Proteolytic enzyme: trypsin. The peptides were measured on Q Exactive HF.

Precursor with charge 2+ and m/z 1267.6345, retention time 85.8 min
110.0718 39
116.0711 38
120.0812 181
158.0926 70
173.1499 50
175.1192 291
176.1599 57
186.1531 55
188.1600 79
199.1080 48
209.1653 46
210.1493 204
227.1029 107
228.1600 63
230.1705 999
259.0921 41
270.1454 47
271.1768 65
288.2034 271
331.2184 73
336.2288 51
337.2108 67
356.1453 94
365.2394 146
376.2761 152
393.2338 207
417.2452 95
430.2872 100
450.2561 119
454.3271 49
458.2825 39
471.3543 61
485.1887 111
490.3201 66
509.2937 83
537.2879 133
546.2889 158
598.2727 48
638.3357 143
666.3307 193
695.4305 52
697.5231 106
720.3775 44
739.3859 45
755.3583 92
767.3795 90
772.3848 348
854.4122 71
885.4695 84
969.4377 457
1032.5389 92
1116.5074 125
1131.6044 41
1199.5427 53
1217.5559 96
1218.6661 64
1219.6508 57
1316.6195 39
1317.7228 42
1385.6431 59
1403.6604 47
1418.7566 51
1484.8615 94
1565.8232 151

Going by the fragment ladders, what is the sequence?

The 2+ precursor at m/z 1267.6345 corresponds to a neutral mass of 2533.254 Da.

y ladder from the C-terminus, baseline water + proton = 19.018:
y1 175.1192: +156.1014 = R
y2 288.2034: +113.0842 = L/I
y3 417.2452: +129.0418 = E
y4 546.2889: +129.0437 = E
y6 772.3848: +226.0959 = tentatively E + P, order unknown
y7 885.4695: +113.0847 = L/I
y8 1032.5389: +147.0694 = F
y9 1131.6044: +99.0655 = V
y? 1418.7566: +287.1522 = tentatively M + R, order unknown
y? 1565.8232: +147.0666 = F
How far from the last y ion to MH+? 968.44 = residues not identified by this step

b ions in order from the N-terminus, measured from a proton (1.007):
b1 393.2338: +392.2265 = Y with the terminal +229.16
b2 450.2561: +57.0223 = G
b3 537.2879: +87.0318 = S
b4 666.3307: +129.0428 = E
b5 767.3795: +101.0488 = T
b6 854.4122: +87.0327 = S
b7 969.4377: +115.0255 = D
b8 1116.5074: +147.0697 = F
b9 1217.5559: +101.0485 = T
b10 1316.6195: +99.0636 = V
b11 1403.6604: +87.0409 = S

Result: [TMT6plex]-YGSETSDFTVSVFL<226.0959>EELR, incomplete where a mass is shown. Any L could be I.

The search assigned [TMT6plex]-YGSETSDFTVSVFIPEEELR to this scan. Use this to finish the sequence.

- PE: calculated 226.095, observed 226.0959
The peptide's calculated mass is 2533.243 Da.

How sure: confident
Assignments: y1 +R 175.1192, y2 +L 288.2034, y3 +E 417.2452, y4 +E 546.2889, y6 +PE 772.3848, y7 +I 885.4695, y8 +F 1032.5389, y9 +V 1131.6044, y12 +TVS 1418.7566, y13 +F 1565.8232, b1 +[TMT6plex]-Y 393.2338, b2 +G 450.2561, b3 +S 537.2879, b4 +E 666.3307, b5 +T 767.3795, b6 +S 854.4122, b7 +D 969.4377, b8 +F 1116.5074, b9 +T 1217.5559, b10 +V 1316.6195, b11 +S 1403.6604, y1-NH3 158.0926, y2-NH3 271.1768, y6-NH3 755.3583, b9-H2O 1199.5427, b11-H2O 1385.6431, a1 365.2394, a3 509.2937, a4 638.3357, a5 739.3859, internal-PE-CO 199.1080, internal-PE 227.1029, internal-EE 259.0921, internal-PEE 356.1453, internal-PEEE 485.1887, internal-PEEEL 598.2727, immonium F 120.0812, whole tag 230.1705